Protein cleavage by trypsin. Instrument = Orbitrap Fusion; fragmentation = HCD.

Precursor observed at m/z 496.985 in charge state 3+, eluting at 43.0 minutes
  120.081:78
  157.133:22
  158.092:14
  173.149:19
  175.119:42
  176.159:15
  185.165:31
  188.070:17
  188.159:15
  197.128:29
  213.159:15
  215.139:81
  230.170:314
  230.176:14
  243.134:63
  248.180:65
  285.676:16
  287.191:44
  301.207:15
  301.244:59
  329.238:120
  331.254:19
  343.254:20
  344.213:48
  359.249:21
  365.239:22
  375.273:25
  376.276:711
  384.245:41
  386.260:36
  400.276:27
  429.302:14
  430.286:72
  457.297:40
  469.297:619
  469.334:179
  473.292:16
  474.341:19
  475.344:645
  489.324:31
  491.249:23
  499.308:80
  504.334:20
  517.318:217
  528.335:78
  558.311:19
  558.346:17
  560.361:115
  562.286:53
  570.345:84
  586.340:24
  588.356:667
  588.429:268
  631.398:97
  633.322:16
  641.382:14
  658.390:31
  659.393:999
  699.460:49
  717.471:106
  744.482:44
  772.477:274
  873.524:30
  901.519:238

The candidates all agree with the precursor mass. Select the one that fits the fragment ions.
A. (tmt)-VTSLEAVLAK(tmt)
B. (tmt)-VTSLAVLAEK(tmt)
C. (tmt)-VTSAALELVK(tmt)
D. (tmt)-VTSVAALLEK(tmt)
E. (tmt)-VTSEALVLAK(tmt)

Answer: C

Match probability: 99%
Peaks accounted for:
376.276	y1
475.344	y2
588.429	y3
717.471	y4
329.238	b1
430.286	b2
517.318	b3
588.356	b4
659.393	b5
772.477	b6
901.519	b7
359.249	y1-NH3
699.460	y4-H2O
499.308	b3-H2O
570.345	b4-H2O
641.382	b5-H2O
301.244	a1
489.324	a3
560.361	a4
631.398	a5
744.482	a6
873.524	a7
185.165	internal LV-CO
213.159	internal LV
215.139	internal LE-CO
243.134	internal LE
230.170	tag ion